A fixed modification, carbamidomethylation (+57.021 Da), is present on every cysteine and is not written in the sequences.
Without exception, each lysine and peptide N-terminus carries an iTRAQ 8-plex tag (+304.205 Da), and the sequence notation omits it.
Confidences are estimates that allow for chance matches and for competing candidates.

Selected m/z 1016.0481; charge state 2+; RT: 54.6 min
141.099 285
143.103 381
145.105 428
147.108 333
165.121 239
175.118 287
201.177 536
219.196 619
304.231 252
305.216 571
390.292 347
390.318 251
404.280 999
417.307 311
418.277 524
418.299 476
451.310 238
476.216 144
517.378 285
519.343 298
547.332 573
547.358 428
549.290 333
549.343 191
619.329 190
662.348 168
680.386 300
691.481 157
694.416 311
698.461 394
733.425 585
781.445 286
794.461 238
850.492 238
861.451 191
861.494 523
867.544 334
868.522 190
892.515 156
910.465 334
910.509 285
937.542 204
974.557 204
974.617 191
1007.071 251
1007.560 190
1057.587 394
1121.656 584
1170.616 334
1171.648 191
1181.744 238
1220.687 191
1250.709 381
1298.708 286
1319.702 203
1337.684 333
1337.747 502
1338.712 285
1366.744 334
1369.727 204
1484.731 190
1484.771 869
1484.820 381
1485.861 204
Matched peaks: 175.118 is y1, 418.299 is b1, 519.343 is a2, 547.332 is b2, 549.290 is y5, 694.416 is b3, 733.425 is y7, 781.445 is b4, 861.494 is y8, 910.465 is b5, 974.557 is y9, 1007.071 is p-18^2+, 1007.560 is p-17^2+, 1170.616 is b7, 1298.708 is b8, 1319.702 is y12-18, 1337.684 is y12, 1369.727 is b9, 1484.771 is y13
Potential peptides:
#1 IEFSEFIQALSVTSR, probable
Modifications: only the fixed ones
Error: -8.6 ppm
Backbone bonds with an ion: 11 of 14
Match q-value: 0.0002
Organism: Felis catus
Precursor neutral mass: 2030.082 Da
Order not fixed by the main ion series: S11-S14

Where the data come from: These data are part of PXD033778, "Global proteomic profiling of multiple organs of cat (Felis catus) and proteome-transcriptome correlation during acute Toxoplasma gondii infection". The sample originates from Felis catus. Protease: trypsin. Data were collected on TripleTOF 5600.